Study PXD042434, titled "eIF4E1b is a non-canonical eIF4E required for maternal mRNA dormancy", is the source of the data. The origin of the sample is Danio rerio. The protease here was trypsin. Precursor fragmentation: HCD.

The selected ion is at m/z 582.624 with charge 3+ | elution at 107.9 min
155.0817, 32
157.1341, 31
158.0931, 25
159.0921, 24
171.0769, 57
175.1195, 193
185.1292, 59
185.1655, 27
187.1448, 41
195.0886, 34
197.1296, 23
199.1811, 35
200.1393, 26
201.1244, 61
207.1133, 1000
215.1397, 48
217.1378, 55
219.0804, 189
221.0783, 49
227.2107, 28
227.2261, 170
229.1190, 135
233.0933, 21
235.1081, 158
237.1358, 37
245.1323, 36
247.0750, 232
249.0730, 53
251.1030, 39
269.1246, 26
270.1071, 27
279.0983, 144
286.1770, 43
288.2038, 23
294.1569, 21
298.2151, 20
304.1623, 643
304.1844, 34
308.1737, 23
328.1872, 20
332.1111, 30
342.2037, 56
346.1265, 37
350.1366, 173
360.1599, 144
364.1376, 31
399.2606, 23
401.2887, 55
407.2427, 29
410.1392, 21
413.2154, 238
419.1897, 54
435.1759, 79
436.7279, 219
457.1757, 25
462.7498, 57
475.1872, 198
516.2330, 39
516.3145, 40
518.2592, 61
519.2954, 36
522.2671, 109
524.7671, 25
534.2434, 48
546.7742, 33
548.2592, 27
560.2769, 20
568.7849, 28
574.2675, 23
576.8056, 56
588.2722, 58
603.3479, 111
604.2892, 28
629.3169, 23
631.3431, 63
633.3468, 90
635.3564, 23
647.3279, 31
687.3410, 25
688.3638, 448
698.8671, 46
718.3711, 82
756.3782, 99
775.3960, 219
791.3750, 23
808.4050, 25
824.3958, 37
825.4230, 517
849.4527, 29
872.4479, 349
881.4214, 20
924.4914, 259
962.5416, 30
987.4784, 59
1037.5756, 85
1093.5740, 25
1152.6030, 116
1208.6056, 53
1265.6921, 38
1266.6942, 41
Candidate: AYDMLDIVHGIVDER
Match probability: 0.99
Molecular formula: C76H120N20O25S
Calculated mass: 1744.8454 Da
Cleavages seen: 13 of 14
From protein: Propionyl-CoA carboxylase beta chain, mitochondrial (pccb, Q6NWC8)
Species: Danio rerio
Interpreted peaks:
ion	m/z
y1	175.12
y2	304.16
y3	419.19
y4	518.26
y5	631.34
y6	688.36
y7	825.42
y7^2	413.22
y8	924.49
y8^2	462.75
y9	1037.58
y9^2	519.30
y10	1152.60
y10^2	576.81
y11	1265.69
y11^2	633.35
y12^2	698.87
y13^2	756.38
b2	235.11
b3	350.14
y1-NH3	158.09
a2	207.11
int. HG	195.09
int. LD-CO	201.12
int. ML-CO	217.14
int. DM-CO	219.08
int. LD	229.12
int. VH	237.14
int. ML	245.13
int. DM	247.08
int. YD-CO	251.10
int. YD	279.10
int. VHG	294.16
int. HGI	308.17
int. DIV	328.19
int. LDI	342.20
int. DML	360.16
int. IVHG	407.24
int. YDM	410.14
int. DMLD	475.19
y11+i	1266.69